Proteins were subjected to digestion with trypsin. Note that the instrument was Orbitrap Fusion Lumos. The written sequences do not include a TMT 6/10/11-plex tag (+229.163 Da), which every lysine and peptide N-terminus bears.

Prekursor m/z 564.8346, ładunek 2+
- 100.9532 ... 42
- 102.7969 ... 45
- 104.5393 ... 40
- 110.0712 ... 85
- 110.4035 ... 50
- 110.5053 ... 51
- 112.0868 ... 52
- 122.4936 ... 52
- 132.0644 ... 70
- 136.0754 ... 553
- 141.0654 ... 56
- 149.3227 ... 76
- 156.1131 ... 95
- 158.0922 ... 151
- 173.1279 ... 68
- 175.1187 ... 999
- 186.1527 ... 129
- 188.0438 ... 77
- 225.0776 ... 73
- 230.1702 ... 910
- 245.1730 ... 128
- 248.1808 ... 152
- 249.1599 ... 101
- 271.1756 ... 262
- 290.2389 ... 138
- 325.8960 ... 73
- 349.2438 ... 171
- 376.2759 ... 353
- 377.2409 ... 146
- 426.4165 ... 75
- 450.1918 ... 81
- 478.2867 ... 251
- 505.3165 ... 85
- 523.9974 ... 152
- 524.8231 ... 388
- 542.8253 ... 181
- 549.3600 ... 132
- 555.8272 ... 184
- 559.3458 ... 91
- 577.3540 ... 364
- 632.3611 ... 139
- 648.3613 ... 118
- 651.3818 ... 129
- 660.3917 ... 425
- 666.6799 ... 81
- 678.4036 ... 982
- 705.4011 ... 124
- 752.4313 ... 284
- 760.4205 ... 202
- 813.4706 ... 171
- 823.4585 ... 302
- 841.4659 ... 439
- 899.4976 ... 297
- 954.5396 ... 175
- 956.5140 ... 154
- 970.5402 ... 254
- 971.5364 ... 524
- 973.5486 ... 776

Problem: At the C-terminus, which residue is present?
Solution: Arginine, written R.

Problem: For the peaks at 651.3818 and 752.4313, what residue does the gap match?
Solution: The spacing of 101.0495 matches threonine (T), whose residue mass is 101.0477.

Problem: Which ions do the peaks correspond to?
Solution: 175.1187 y1 +R, 651.3818 y5, 752.4313 y6 +T, 377.2409 b1 +F, 478.2867 b2 +T, 577.3540 b3 +V, 678.4036 b4 +T, 841.4659 b5 +Y, 158.0922 y1-17, 271.1756 y2-17, 559.3458 b3-18, 660.3917 b4-18, 823.4585 b5-18, 349.2438 a1, 549.3600 a3, 813.4706 a5, 555.8272 prec-18(2+), 112.0868 imm R-17, 136.0754 imm Y, 230.1702 intact tag

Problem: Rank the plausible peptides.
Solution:
1) FTVTYLR (almost certain, 99%)